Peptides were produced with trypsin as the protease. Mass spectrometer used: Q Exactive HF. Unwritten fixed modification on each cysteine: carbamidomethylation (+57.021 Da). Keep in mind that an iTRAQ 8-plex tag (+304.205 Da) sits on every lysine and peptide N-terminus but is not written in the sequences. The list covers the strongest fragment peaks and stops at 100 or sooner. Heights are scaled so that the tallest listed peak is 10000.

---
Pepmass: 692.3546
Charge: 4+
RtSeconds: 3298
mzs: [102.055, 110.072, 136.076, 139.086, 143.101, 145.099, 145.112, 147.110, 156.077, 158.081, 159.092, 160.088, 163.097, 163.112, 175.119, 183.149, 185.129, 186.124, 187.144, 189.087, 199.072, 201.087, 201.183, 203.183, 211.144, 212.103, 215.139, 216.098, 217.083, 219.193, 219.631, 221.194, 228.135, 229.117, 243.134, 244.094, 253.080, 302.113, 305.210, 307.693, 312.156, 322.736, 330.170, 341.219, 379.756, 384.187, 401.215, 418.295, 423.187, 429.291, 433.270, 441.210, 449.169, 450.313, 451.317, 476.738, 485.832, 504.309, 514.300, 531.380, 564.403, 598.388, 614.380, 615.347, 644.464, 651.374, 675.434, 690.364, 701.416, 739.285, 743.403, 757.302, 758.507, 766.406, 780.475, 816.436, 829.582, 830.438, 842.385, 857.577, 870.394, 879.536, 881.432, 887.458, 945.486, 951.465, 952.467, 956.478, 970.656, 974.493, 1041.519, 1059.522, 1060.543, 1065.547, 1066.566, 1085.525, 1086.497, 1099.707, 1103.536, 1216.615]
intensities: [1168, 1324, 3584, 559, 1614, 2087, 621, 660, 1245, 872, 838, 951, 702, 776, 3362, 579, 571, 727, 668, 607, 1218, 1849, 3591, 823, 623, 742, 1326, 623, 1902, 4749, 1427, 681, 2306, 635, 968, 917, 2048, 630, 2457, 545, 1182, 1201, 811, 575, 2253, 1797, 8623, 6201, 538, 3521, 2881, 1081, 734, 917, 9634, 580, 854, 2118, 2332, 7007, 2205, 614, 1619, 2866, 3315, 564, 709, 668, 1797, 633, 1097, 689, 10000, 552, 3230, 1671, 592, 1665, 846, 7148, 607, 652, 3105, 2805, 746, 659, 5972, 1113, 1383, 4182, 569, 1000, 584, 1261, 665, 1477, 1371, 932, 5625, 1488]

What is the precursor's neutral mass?
First m/z − 1.00728, then × 4: 2765.389 Da.

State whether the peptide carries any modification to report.
No reportable modification.

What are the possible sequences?
QAFDDAIAELDTLNEDSYK, probability 0.99

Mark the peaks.
451.317 (y1); 952.467 (b6); 136.076 (Imm-Y); 881.432 (b5); 433.270 (b1); 305.210 (tag ion); 504.309 (b2); 701.416 (y3); 816.436 (y4); 614.380 (y2); 1065.547 (b7); 102.055 (Imm-E); 1059.522 (y6); 945.486 (y5); 1041.519 (y6-H2O); 651.374 (b3); 766.406 (b4); 307.693 (y2²⁺)
Another precursor seems to contribute: IIINVIESGSQTLPER, 3+, precursor 691.73. Ions: 175.119 (y1); 401.215 (y3); 514.300 (y4); 531.380 (b2); 615.347 (y5); 644.464 (b3); 743.403 (y6); 758.507 (b4); 830.438 (y7); 857.577 (b5); 887.458 (y8); 970.656 (b6); 974.493 (y9); 1099.707 (b7); 1103.536 (y10); 1216.615 (y11)